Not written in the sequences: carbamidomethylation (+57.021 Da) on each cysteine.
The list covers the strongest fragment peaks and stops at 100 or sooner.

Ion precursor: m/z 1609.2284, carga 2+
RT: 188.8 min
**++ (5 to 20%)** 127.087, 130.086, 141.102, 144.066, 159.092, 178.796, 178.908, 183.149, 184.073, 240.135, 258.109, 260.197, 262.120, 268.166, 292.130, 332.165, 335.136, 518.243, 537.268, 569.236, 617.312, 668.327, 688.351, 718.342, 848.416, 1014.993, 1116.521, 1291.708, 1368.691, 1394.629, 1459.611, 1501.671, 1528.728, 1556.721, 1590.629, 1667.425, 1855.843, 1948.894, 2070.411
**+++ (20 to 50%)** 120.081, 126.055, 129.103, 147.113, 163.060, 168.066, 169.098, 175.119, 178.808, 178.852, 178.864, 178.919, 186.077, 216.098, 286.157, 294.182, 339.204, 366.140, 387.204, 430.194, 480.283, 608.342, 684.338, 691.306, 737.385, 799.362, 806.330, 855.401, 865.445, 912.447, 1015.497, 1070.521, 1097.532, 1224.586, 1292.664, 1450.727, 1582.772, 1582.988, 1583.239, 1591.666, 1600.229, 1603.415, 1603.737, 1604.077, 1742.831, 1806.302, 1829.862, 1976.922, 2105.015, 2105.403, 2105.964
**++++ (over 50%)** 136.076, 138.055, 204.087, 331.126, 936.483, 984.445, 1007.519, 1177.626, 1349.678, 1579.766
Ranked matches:
#1 AAEFDALHEIGTICVMCNDSAIDFNEFK | 0.99
Formula: C139H209N35O47S3
Calculated monoisotopic mass: 3216.4202 Da
Precursor error: +6.8 ppm
Explained intensity: 19%
Cleavages seen: 14 of 27
From protein: Calcium-transporting ATPase (100302733, C7AQP4)
Protein's organism: Bombyx mori
Measured neutral mass: 3216.442 Da
Order taken from the database: A1-L7, G11-I13, V15-M16, C17-D19, S20-A21, N25-E26
Peaks accounted for: 147.113 is y1 +K; 294.182 is y2 +F; 537.268 is y4 +NE; 684.338 is y5 +F; 799.362 is y6 +D; 912.447 is y7 +I; 1070.521 is y9 +SA; 1459.611 is y12 +CND; 718.342 is b7; 855.401 is b8 +H; 984.445 is b9 +E; 1097.532 is b10 +I; 1368.691 is b13 +GTI; 1528.728 is b14 +C; 129.103 is y1-H2O; 130.086 is y1-NH3; 1600.229 is p-H2O++; 120.081 is imm. F

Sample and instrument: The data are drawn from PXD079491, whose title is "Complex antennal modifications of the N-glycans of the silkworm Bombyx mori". Source organism: Bombyx mori. The sample: extract: HILIC glycopeptide enrichment, trypsin in-solution digest. The digesting enzyme was trypsin. The mass spectrometer used was Q Exactive HF, with HCD as the fragmentation method.